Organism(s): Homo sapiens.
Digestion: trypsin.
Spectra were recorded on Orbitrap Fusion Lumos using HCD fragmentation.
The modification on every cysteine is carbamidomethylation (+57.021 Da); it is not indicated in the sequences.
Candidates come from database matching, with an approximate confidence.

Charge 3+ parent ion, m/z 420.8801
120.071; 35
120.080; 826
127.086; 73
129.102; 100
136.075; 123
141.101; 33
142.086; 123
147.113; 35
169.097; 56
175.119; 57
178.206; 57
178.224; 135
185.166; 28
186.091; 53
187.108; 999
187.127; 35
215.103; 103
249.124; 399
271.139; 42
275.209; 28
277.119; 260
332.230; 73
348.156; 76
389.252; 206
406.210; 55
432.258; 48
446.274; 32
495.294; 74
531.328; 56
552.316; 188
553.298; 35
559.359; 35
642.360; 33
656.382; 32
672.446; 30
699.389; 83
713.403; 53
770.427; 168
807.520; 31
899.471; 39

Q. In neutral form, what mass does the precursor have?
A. 1259.618 Da, i.e. (m/z − 1.00728) × 3.

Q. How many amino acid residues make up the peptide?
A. 9 residues.

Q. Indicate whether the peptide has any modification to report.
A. Yes; a diglycine remnant of ubiquitin on K8.

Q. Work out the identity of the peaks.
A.
m/z 147.113: y1
m/z 389.252: y2
m/z 552.316: y3
m/z 699.389: y4
m/z 770.427: y5
m/z 899.471: y6
m/z 215.103: b2
m/z 129.102: y1-H2O
m/z 187.108: a2
m/z 249.124: int. FE-CO
m/z 277.119: int. FE
m/z 348.156: int. FEA
m/z 406.210: int. YK[GG]
m/z 120.080: F immonium
m/z 136.075: Y immonium

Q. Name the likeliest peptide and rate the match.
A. DVFEAFYK[GG]K - near certain

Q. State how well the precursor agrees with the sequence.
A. The mass error is -0.1 ppm, as the calculated m/z is 420.8802.